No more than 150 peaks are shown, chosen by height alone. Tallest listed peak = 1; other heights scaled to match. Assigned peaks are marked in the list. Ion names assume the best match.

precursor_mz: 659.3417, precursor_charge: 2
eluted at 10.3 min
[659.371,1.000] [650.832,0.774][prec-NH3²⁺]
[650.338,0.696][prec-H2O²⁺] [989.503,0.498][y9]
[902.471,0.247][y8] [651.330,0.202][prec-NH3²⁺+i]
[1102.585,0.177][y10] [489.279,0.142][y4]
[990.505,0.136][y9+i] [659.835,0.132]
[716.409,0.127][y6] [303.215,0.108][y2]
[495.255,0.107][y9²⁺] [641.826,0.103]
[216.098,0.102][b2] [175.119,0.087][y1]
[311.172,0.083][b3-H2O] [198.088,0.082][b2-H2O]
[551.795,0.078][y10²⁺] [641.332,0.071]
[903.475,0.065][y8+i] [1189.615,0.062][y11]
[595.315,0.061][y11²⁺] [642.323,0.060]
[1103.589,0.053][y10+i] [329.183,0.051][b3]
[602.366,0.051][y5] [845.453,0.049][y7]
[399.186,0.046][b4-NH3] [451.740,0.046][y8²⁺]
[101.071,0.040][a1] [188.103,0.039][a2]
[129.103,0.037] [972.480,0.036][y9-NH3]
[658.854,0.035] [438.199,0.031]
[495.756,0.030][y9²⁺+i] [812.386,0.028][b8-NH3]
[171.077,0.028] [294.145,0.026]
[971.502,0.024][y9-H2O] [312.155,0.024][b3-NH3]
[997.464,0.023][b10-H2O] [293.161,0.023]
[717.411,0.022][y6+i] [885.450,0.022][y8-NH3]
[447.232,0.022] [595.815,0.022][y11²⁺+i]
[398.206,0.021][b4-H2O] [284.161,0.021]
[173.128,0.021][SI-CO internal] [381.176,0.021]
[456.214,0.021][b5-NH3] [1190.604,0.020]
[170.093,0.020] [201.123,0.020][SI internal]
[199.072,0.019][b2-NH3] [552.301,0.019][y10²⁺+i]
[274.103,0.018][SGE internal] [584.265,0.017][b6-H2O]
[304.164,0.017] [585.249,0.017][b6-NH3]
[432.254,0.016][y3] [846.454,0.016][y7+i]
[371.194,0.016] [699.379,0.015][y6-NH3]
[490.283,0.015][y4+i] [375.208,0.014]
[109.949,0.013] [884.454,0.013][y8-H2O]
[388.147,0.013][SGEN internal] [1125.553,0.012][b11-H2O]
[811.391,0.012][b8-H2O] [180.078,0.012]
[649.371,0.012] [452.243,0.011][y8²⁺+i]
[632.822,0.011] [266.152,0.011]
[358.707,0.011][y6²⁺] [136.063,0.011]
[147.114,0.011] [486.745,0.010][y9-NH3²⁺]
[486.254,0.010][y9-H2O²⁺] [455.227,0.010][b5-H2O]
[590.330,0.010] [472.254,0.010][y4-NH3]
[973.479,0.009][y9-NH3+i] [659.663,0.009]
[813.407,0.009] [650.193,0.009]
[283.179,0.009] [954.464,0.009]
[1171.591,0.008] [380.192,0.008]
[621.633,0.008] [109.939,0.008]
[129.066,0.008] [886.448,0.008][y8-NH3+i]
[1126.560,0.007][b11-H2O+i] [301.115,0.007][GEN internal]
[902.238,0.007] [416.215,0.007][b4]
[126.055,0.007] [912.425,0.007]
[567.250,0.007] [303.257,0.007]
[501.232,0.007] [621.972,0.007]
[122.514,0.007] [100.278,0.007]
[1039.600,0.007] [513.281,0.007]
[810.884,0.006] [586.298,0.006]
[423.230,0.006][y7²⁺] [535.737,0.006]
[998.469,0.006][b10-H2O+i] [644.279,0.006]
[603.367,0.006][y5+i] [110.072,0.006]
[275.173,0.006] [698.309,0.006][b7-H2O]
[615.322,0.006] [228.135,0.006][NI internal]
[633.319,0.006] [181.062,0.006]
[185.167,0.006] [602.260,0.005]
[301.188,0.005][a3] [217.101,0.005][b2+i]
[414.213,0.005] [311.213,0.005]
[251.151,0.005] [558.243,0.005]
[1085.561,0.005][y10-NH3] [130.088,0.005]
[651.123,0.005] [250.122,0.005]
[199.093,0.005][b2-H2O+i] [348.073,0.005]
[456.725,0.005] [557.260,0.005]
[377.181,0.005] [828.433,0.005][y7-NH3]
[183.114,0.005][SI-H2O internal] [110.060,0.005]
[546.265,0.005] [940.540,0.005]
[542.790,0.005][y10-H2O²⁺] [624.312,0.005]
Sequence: QSISGENIGEKR
Assignment confidence: firm
Modifications: none
Formula: C53H92N18O21
Monoisotopic mass: 1316.6684 Da
Precursor error: +0.3 ppm
Matched intensity: 70%
Source protein: Polyferredoxin (ehaP, Q6LX89)
Species: Methanococcus maripaludis
Measured neutral mass: 1316.669 Da
Residues whose order the peaks leave open: none

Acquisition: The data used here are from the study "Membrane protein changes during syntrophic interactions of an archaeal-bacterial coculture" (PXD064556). The study covers Nitratidesulfovibrio vulgaris str. Hildenborough and Methanococcus maripaludis S2. The protein sample was treated with trypsin for digestion. Instrument used: Orbitrap Exploris 480. Fragmentation used: HCD.